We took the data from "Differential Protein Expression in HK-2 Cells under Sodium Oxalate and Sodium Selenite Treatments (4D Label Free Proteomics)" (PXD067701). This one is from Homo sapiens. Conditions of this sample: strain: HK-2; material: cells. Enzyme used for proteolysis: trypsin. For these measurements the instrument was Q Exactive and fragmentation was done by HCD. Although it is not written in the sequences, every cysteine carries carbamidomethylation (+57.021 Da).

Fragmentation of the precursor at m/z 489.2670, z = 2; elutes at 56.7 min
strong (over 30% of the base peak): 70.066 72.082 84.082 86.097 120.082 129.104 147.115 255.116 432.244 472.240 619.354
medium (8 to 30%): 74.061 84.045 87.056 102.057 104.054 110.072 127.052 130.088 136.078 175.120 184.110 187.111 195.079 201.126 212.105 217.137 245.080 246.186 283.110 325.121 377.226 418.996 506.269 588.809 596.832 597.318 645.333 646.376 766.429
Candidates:
- NPFLEMVK (0.99)
PTMs: none; Error: +14.6 ppm; Backbone bonds with an ion: 7 of 7; From protein: Sister chromatid cohesion protein PDS5 homolog A (PDS5A, Q29RF7); Protein positions: 605-612; Precursor neutral mass: 976.519 Da; Cleavage: one end was not made by the enzyme; Order not shown by the fragments: none
Assignments:
y1 147.115
y2 246.186
y3 377.226
y4 506.269
y5 619.354
y6 766.429
y7^2 432.244
b2 212.105
y1-18 129.104
y1-17 130.088
b2-17 195.079
a1 87.056
a2 184.110
imm P 70.066
imm V 72.082
imm E-18 84.045
imm K-17 84.082
imm L/I 86.097
imm E 102.057
imm M 104.054
imm F 120.082